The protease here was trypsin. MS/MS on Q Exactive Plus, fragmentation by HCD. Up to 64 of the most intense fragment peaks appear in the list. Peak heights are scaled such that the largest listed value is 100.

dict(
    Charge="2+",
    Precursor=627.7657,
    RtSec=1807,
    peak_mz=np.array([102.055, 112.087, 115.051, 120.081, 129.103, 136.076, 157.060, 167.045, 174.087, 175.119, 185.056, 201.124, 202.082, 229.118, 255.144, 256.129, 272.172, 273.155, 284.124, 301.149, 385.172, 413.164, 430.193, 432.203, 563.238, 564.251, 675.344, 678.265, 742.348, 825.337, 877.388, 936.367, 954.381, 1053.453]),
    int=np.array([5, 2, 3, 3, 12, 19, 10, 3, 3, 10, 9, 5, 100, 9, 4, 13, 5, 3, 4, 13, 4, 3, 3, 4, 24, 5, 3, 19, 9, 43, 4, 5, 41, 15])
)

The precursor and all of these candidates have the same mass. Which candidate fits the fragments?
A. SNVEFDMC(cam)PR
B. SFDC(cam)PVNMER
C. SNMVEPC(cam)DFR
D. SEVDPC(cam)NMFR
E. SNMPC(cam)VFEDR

SNVEFDMC(cam)PR, candidate A. Matches among the b and y ions: 11 for A, 1 for B, 3 for C, 1 for D and 3 for E.

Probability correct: 0.99
Assigned peaks: imm E = 102.06 | imm R-NH3 = 112.09 | imm F = 120.08 | a2 = 174.09 | y1 = 175.12 | b2-NH3 = 185.06 | int(VE-CO) = 201.12 | b2 = 202.08 | int(VE) = 229.12 | y2-NH3 = 255.14 | y2 = 272.17 | a3 = 273.16 | b3-NH3 = 284.12 | b3 = 301.15 | b4-NH3 = 413.16 | b4 = 430.19 | y3 = 432.20 | y4 = 563.24 | y5 = 678.27 | y6 = 825.34 | y7-H2O = 936.37 | y7 = 954.38 | y8 = 1053.45